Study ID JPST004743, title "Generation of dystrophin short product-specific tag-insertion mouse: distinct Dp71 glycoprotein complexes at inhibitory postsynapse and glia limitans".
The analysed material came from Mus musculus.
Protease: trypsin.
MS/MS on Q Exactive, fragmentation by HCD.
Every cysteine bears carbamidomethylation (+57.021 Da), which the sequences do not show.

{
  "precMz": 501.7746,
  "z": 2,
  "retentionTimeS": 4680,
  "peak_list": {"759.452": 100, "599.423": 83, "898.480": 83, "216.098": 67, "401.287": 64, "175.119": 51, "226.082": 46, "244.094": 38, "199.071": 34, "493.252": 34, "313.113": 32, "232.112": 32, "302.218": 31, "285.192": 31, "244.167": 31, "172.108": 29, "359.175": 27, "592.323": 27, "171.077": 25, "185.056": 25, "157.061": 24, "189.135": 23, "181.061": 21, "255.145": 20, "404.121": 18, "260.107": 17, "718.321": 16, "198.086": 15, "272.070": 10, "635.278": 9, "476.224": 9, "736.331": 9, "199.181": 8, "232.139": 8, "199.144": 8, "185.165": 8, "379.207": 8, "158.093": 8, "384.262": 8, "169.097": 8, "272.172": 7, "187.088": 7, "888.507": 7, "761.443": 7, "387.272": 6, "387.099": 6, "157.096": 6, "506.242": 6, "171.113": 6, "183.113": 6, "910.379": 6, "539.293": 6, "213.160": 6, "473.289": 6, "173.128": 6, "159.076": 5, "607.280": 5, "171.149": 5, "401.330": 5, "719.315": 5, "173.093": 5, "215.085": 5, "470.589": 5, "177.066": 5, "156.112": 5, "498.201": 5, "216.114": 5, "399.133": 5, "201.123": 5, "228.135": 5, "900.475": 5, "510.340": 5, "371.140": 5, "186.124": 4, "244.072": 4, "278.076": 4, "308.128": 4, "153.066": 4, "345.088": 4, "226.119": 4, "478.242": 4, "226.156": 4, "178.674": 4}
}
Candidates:
1) NECVVVIR(me) | 85%
Elemental formula: C42H75N13O13S; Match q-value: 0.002; From protein: Eukaryotic translation initiation factor 2 subunit 1 (Eif2s1, Q6ZWX6); Residues: 68-75; Organism: Mus musculus; Order taken from the database: none
Assigned peaks:
171.149 → VV-CO internal
172.108 → y1-NH3
185.165 → VI-CO internal
189.135 → y1
199.144 → VV internal
213.160 → VI internal
216.098 → a2
226.082 → b2-H2O
232.112 → CV-CO internal
244.094 → b2
260.107 → CV internal
285.192 → y2-NH3
302.218 → y2
359.175 → CVV internal
384.262 → y3-NH3
387.099 → b3-NH3
401.287 → y3
404.121 → b3
493.252 → prec-NH3 2+
599.423 → y5
759.452 → y6
888.507 → y7